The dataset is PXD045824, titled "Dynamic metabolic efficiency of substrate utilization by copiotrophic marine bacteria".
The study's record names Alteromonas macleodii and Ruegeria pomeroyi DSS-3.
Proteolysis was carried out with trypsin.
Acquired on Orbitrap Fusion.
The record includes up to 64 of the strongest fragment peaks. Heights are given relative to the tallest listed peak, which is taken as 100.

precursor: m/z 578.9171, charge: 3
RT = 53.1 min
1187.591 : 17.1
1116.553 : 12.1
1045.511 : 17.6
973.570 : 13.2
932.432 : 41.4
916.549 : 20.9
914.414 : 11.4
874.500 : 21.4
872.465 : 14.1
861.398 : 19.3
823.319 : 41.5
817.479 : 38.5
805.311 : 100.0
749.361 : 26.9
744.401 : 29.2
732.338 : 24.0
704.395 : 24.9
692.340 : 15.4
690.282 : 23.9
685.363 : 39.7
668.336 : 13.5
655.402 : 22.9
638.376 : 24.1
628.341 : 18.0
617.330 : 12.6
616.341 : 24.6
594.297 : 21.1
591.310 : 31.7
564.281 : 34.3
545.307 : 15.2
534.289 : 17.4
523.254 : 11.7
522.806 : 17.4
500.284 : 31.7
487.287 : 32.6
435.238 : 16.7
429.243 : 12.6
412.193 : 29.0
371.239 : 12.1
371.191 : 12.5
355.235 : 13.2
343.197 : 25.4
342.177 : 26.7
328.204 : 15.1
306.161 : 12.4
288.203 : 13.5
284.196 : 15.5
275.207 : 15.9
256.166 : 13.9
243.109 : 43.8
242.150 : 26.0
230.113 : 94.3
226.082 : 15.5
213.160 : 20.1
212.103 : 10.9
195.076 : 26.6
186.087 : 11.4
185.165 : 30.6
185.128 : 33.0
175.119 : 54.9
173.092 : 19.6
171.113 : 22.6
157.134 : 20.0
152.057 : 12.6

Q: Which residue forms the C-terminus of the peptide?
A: That is arginine (R).

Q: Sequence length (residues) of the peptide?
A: 14 residues in total.

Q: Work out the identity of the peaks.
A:
| m/z | ion |
|---|---|
| 175.119 | y1 |
| 288.203 | y2 |
| 371.239 | y3-CH4SO |
| 412.193 | b4-H2O |
| 435.238 | y3 |
| 500.284 | y4-CH4SO |
| 564.281 | y4 |
| 628.341 | y5-CH4SO |
| 685.363 | y6-CH4SO |
| 690.282 | b6-H2O |
| 692.340 | y5 |
| 732.338 | y6-NH3 |
| 749.361 | y6 |
| 805.311 | b7-H2O |
| 823.319 | b7 |

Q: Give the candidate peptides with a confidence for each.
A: ESGRYDDYGQEM(ox)LR (confidence 99%)
Likely co-fragmented peptide: NQVLLGATGTGK [z=2] - b2 243.109, b3 342.177, y6 534.289, y7 591.310, y8 704.395, y9 817.479, y10 916.549